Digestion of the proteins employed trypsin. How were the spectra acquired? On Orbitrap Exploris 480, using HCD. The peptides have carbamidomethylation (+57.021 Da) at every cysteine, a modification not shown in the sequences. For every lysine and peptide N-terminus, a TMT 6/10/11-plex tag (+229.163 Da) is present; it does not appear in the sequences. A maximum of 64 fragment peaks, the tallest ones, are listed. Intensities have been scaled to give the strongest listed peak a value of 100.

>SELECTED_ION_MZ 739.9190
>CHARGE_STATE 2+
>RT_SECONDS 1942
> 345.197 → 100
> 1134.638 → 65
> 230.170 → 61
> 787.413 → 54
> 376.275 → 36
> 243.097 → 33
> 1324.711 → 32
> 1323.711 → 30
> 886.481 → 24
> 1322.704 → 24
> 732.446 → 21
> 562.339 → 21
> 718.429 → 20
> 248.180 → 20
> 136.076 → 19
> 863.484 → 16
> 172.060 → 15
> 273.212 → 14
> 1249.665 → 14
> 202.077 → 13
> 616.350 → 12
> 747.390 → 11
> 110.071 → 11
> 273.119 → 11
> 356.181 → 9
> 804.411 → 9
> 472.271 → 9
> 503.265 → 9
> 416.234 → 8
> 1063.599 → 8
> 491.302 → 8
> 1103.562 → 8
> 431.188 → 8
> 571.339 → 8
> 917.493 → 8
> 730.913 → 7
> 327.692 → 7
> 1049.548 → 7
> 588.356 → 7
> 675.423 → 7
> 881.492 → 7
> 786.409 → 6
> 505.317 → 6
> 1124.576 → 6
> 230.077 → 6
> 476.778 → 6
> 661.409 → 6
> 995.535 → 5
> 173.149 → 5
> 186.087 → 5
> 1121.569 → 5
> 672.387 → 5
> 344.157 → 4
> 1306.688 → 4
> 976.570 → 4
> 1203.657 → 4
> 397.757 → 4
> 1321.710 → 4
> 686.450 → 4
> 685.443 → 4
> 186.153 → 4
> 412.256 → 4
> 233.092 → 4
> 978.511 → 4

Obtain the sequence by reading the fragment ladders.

At charge 2+, a precursor m/z of 739.9190 gives a neutral mass of 1477.823 Da.

y ladder from the C-terminus, baseline water + proton = 19.018:
y1 376.275: +357.257 = K(+229.16)
y2 505.317: +129.042 = E
y3 562.339: +57.022 = G
y4 675.423: +113.084 = L/I
y5 732.446: +57.023 = G
y6 863.484: +131.038 = M
y7 976.570: +113.086 = L/I
y8 1063.599: +87.029 = S
y9 1134.638: +71.039 = A
The last y ion falls 344.19 short of MH+, which corresponds to tentatively D, after taking off the terminal +229.16

b fragments, read from the N-terminus, starting with one proton (1.007):
b1 345.197: +344.190 = tentatively D, after taking off the terminal +229.16
b2 416.234: +71.037 = A
b3 503.265: +87.031 = S
b4 616.350: +113.085 = L/I
b5 747.390: +131.040 = M
b6 804.411: +57.021 = G
b7 917.493: +113.082 = L/I
b? 1103.562: +186.069 = a gap, perhaps W, or A + D, or E + G
How far from the last b ion to MH+ minus water? 357.26 = K(+229.16)

The steps fix (344.190 Da)ASLMGLGEK, where a mass stands for residues that they leave open. L stands for leucine or isoleucine, which have the same mass.

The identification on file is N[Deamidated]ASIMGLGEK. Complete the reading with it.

344.190: [TMT6plex]-N[Deamidated], 344.190 by calculation
Total: 1477.822 Da calculated, 1477.823 Da from the precursor.

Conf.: 0.99
Peak labels: 376.275: y1, 505.317: y2, 562.339: y3, 675.423: y4, 732.446: y5, 863.484: y6, 976.570: y7, 1063.599: y8, 1134.638: y9, 345.197: b1, 416.234: b2, 503.265: b3, 616.350: b4, 747.390: b5, 804.411: b6, 917.493: b7, 1103.562: b9, 588.356: a4, 730.913: prec-H2O++, 230.170: intact tag